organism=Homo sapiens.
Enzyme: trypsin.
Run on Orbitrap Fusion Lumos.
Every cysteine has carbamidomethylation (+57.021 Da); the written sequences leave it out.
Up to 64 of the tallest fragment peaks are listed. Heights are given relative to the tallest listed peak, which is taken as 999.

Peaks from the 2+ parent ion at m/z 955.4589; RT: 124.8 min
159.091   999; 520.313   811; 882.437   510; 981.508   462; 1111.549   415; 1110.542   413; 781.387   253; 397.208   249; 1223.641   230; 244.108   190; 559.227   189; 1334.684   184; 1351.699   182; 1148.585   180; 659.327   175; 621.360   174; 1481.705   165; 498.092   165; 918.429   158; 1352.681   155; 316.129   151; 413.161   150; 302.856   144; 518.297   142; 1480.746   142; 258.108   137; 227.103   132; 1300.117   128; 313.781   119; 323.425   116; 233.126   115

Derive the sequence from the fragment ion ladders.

From precursor m/z 955.4589 and charge 2+, the neutral mass comes to 1908.903 Da.

y ladder, starting at 19.018 for water plus a proton, read from the C-terminus:
y? 520.313: +501.295 = a stretch that the mass alone does not identify
y? 621.360: +101.047 = T
y? 781.387: +160.027 = C(+57.02)
y? 882.437: +101.050 = T
y? 981.508: +99.071 = V
y? 1110.542: +129.034 = E
y? 1223.641: +113.099 = L/I
y? 1351.699: +128.058 = Q
y? 1480.746: +129.047 = E
Spacing between the final y ion and MH+: 429.16 = a stretch that the mass alone does not identify

b series | from N-terminus | start H+ (1.007):
b2 244.108: +243.101 = perhaps D + Q, or E + N, or G + W (order unknown)
b4 559.227: +315.119 = perhaps E + W (order unknown)

Across the two ladders, b 244.108 to the complement of y 1480.746: 186.06 = W

Result: (243.101 Da)WEQLEVTCT(501.295 Da), incomplete where a mass is shown. L is written for L/I.

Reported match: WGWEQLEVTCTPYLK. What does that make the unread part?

243.101 Da is WG, whose residues add up to 243.101.
501.295 Da is PYLK, whose residues add up to 501.295.
Peptide mass: 1908.908 Da (calculated).

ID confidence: 0.99
Annotation: 159.091 is imm. W; 244.108 is b2; 258.108 is internal-EQ; 316.129 is internal-WE; 520.313 is y4; 559.227 is b4; 621.360 is y5; 781.387 is y6; 882.437 is y7; 981.508 is y8; 1110.542 is y9; 1111.549 is y9 M+1; 1223.641 is y10; 1334.684 is y11-NH3; 1351.699 is y11; 1480.746 is y12